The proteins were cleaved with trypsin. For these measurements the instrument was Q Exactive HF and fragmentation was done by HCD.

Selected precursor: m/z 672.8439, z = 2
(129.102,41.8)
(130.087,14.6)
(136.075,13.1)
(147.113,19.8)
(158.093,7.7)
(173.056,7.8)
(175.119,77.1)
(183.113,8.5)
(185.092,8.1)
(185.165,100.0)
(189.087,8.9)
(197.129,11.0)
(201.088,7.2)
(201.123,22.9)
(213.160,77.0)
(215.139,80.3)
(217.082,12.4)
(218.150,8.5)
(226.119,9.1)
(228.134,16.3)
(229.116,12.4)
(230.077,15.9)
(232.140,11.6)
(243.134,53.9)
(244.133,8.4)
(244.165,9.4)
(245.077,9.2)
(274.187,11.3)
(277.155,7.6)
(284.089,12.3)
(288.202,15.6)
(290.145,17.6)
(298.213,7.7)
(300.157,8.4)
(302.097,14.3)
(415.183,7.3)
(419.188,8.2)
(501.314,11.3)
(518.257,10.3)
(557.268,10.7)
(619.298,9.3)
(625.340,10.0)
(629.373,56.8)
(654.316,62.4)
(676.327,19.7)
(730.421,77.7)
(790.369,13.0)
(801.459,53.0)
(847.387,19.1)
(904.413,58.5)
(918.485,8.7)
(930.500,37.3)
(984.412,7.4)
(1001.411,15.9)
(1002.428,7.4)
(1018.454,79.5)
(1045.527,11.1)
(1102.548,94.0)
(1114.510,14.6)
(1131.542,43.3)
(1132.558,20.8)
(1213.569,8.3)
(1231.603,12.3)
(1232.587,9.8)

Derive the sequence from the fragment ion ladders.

The uncharged mass of the precursor at m/z 672.8439 (2+) is 1343.673 Da.

y series (read from the C-terminus; start 19.018, water plus a proton):
y1 175.119: +156.101 = R
y2 274.187: +99.068 = V
y4 501.314: +227.127 = a gap (could be A + R, or L/I + N, or Q + V, in either order)
y? 629.373: +128.059 = a gap (could be Q, or A + G, in either order)
y? 730.421: +101.048 = T
y? 801.459: +71.038 = A
y? 930.500: +129.041 = E
y? 1045.527: +115.027 = D
y? 1102.548: +57.021 = G
y? 1231.603: +129.055 = E
Subtract the last y ion from the whole peptide (MH+): 113.08 = L/I

We read the b series from the N-terminus, starting from a proton (1.007):
b2 243.134: +242.127 = a gap (could be E + L/I, or K + N, in either order)
b3 300.157: +57.023 = G
b4 415.183: +115.026 = D

That gives LEGDEAT[128.059][227.127]VR; these steps do not settle the rest. Any L could be I.

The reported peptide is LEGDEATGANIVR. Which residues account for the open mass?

128.059 = GA (calculated 128.059)
227.127 = NI (calculated 227.127)
Whole peptide: calculated 1343.668 Da, measured 1343.673.

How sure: 99%
Identified fragments: 158.093 -> y1-NH3+, 175.119 -> y1+, 215.139 -> a2+, 243.134 -> b2+, 274.187 -> y2+, 284.089 -> int(EGD-H2O), 300.157 -> b3+, 302.097 -> int(EGD), 415.183 -> b4+, 501.314 -> y4+, 629.373 -> y6+, 730.421 -> y7+, 801.459 -> y8+, 930.500 -> y9+, 1045.527 -> y10+, 1102.548 -> y11+, 1231.603 -> y12+